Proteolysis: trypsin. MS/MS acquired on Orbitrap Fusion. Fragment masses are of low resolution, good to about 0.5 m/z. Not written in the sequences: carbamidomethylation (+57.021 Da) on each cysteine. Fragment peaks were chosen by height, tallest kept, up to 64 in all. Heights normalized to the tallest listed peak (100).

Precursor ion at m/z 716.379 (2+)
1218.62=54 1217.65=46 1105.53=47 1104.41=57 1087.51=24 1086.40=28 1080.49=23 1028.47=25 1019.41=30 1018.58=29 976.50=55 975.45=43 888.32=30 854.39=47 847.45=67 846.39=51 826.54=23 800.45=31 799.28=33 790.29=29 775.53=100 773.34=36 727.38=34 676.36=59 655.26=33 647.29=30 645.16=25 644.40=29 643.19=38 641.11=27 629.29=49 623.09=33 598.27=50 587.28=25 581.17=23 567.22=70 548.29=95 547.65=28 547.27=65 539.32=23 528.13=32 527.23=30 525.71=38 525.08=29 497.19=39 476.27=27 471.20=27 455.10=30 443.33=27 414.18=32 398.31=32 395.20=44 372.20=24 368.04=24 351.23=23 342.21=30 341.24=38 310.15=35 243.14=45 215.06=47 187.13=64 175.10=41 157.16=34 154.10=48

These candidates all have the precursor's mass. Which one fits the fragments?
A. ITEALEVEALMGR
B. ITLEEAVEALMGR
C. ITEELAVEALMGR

Which one? B, ITLEEAVEALMGR.

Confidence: high, 99%
Fragment assignments:
m/z 175.10: y1
m/z 476.27: y4
m/z 547.27: y5
m/z 676.36: y6
m/z 775.53: y7
m/z 846.39: y8
m/z 975.45: y9
m/z 1104.41: y10
m/z 1217.65: y11
m/z 215.06: b2
m/z 1086.40: y10-H2O
m/z 310.15: b3-H2O
m/z 187.13: a2
m/z 1105.53: y10 isotope